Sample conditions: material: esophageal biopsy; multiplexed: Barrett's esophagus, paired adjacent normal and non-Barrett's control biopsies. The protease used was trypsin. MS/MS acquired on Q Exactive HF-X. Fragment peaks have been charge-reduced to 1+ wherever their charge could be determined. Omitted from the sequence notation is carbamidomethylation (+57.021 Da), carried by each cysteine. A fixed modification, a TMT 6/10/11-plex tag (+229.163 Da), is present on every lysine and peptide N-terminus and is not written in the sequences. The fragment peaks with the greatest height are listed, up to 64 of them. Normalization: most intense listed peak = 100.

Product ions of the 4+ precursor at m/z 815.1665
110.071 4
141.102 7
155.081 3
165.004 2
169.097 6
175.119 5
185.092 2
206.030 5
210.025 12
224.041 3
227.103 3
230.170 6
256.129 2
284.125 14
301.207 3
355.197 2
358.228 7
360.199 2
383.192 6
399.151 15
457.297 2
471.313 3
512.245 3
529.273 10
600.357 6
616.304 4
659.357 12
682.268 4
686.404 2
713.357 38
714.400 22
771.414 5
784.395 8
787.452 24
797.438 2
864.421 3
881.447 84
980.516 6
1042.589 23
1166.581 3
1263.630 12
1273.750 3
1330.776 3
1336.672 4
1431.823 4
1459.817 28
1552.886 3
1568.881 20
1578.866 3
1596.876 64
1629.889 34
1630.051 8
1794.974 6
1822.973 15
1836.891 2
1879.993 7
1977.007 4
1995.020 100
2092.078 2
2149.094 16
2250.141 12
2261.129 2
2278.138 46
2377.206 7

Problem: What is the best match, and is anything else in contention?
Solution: QVSDLGSKGEHPEGDPGEVPAPSPQER
Reliability: firm

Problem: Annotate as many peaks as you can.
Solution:
- Imm-H, 110.071
- internal-PA-CO, 141.102
- internal-PG, 155.081
- internal-PA, 169.097
- y1, 175.119
- internal-PS, 185.092
- internal-PE, 227.103
- tag ion, 230.170
- internal-APS, 256.129
- internal-PEG, 284.125
- b1, 358.228
- internal-PGEV, 383.192
- internal-PEGD, 399.151
- b2, 457.297
- y4-NH3, 512.245
- y4, 529.273
- y5, 616.304
- b4, 659.357
- y6, 713.357
- y7, 784.395
- y8-NH3, 864.421
- y8, 881.447
- y9, 980.516
- y11, 1166.581
- y12, 1263.630
- b8, 1273.750
- b9, 1330.776
- a10, 1431.823
- b10, 1459.817
- a11, 1568.881
- b11-H2O, 1578.866
- b11, 1596.876
- a13, 1794.974
- b13, 1822.973
- b14, 1879.993
- b15-H2O, 1977.007
- b15, 1995.020
- b16, 2092.078
- b17, 2149.094
- a18, 2250.141
- b18-NH3, 2261.129
- b18, 2278.138
- b19, 2377.206

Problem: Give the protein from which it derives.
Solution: Transforming acidic coiled-coil-containing protein 2 (TACC2, O95359), residues 471 to 497.